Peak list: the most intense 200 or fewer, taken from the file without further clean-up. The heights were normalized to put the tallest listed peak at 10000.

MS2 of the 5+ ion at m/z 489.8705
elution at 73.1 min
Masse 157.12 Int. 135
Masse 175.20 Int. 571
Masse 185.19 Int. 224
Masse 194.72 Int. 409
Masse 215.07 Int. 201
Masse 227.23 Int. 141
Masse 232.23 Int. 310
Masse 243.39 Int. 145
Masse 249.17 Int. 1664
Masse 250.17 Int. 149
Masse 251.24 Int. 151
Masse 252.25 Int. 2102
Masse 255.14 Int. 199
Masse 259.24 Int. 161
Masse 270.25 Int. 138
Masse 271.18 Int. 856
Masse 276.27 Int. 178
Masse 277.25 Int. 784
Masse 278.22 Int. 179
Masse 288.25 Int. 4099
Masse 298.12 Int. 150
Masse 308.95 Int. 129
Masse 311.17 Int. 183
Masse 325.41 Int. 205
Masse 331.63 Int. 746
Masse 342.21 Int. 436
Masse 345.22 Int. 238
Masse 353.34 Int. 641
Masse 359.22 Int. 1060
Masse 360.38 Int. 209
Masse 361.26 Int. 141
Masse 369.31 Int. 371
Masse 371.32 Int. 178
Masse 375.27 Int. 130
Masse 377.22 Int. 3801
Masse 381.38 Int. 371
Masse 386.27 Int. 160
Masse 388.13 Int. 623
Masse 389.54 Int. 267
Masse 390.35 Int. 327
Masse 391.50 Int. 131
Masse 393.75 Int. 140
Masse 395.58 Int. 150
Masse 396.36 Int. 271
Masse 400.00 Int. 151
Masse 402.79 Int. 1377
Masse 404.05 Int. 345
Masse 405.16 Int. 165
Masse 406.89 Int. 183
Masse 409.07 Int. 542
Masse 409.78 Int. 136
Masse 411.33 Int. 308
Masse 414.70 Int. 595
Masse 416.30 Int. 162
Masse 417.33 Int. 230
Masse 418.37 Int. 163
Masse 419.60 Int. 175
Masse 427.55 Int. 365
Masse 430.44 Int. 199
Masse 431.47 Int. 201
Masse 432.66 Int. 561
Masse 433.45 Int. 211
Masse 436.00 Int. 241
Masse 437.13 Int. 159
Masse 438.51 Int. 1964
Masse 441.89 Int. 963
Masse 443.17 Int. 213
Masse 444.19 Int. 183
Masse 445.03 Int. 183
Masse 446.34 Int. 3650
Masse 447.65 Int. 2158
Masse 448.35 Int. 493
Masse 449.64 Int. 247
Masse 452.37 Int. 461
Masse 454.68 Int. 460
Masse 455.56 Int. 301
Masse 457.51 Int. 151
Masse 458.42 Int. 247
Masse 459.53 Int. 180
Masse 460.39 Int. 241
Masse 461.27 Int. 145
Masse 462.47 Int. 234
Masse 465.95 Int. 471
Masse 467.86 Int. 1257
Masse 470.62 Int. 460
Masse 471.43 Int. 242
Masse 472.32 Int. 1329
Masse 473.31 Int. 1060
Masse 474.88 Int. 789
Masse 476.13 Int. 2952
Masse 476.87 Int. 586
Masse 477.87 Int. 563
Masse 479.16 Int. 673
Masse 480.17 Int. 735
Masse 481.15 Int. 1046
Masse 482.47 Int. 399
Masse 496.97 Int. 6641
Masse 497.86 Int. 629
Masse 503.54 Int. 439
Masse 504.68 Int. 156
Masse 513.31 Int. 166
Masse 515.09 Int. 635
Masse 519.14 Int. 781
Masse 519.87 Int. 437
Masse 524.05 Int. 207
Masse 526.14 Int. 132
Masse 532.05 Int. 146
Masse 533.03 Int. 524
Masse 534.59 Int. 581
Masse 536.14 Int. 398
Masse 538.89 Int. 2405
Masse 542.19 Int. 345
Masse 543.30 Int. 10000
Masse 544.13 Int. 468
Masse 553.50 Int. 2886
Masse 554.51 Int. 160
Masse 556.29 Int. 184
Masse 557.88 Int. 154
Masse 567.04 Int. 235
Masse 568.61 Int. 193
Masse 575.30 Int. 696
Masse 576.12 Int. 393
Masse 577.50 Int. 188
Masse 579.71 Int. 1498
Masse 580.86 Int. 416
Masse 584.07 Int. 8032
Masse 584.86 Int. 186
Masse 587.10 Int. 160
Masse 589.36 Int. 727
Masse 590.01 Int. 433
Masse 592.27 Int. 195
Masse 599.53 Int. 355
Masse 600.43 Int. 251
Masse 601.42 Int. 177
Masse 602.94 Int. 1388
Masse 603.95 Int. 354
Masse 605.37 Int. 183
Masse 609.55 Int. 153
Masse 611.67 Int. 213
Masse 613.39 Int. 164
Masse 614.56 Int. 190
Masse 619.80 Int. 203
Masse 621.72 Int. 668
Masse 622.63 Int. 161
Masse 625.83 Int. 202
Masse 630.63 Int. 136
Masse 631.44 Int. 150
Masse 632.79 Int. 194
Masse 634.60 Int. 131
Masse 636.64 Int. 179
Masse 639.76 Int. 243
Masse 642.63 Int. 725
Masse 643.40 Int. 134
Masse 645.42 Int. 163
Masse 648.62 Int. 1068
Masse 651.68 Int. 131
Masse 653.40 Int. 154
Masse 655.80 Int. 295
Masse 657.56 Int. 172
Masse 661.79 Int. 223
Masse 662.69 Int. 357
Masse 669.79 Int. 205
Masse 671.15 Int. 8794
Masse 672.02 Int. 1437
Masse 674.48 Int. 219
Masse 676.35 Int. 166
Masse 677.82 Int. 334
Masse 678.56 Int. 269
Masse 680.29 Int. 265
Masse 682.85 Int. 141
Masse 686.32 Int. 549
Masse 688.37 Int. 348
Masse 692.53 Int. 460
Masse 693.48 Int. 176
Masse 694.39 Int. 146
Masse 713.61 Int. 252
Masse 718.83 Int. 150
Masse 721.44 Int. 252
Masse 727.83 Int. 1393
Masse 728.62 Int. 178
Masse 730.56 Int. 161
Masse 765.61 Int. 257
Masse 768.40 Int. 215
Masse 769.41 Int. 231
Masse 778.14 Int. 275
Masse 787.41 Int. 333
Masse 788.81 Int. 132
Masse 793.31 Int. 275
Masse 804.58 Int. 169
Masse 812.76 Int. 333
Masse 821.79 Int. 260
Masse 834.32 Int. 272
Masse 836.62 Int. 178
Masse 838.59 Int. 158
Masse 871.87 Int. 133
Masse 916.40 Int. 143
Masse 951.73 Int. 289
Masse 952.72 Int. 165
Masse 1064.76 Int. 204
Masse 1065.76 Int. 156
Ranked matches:
#1 IYILFHKPTQVITSVSDDRGR	99%
PTMs: none
Intensity explained: 28%
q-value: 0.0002
Neutral mass: 2444.316 Da
Order not shown by the fragments: I1-Y2, L4-Q10, V15-R19
Fragment ions: 671.15 [b11++] | 496.97 [y9++] | 446.34 [y8++] | 553.50 [y10++] | 447.65 [b11+++] | 252.25 [y4++ or b4++] | 249.17 [a2+] | 727.83 [b12++] | 602.94 [y11++] | 402.79 [y7++] | 648.62 [y17+++ or b17+++] | 277.25 [b2+] | 175.20 [y1+] | 390.35 [b3+] | 232.23 [y2+]

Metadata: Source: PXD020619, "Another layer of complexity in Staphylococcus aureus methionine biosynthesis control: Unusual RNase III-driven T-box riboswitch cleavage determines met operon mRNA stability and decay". The specimen is from Staphylococcus aureus subsp. aureus str. Newman. Sample details: strain: Newman; material: cells; medium: chemically defined medium without methionine; treatment: methionine addition after methionine deprivation; dose: 10 mM methionine; time: 60 min after methionine addition; method: Orbitrap Elite, label-free. The protein sample was treated with trypsin for digestion. Fragmented using CID. The fragment scans are low resolution (about ±0.5 m/z).